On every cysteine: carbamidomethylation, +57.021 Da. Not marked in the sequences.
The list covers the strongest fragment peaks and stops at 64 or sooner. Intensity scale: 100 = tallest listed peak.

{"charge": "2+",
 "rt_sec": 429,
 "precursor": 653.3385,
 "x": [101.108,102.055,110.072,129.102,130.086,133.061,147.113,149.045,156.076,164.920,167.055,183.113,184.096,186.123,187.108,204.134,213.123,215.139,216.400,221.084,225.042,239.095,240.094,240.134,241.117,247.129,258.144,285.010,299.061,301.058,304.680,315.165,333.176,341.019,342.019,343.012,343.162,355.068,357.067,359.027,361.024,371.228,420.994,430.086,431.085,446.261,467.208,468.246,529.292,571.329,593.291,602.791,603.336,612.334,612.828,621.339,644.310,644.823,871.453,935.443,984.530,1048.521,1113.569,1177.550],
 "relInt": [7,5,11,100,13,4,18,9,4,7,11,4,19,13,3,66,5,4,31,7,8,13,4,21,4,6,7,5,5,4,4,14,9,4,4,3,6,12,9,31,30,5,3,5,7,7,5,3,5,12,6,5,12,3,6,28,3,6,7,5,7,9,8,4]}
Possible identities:
- KELNK[+100.0160]M[+15.9949]LEGK 99%
Elemental formula: C55H96N14O20S | Monoisotopic mass: 1304.6646 Da | Error: -1.6 ppm | Matched intensity: 53% | Cleavages seen: 7 of 9 | Protein's organism: Mus musculus | Neutral mass: 1304.662 Da
Ions assigned: a1 101.108; immonium E 102.055; y1-H2O 129.102; y1-NH3 130.086; y1 147.113; y2-H2O 186.123; y2-NH3 187.108; y2 204.134; b2-H2O 240.134; b2-NH3 241.117; b2 258.144; y3-H2O 315.165; y3 333.176; b3 371.228; y4 446.261; b4-NH3 468.246; y5-CH4SO 529.292; y5 593.291; parent-CH4SO++ 621.339; parent-NH3++ 644.823; y7-CH4SO 871.453; y7 935.443; y8-CH4SO 984.530; y8 1048.521; y9-CH4SO 1113.569

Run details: The analysed material came from Mus musculus. Sample details: strain: C57BL/6; material: brain tissue; treatment: sham (saline injection); time: 3 days after surgery; extract: succinyllysine-enriched peptides. Protein digestion was performed with trypsin. Tandem mass spectra were obtained on Q Exactive HF by means of HCD fragmentation.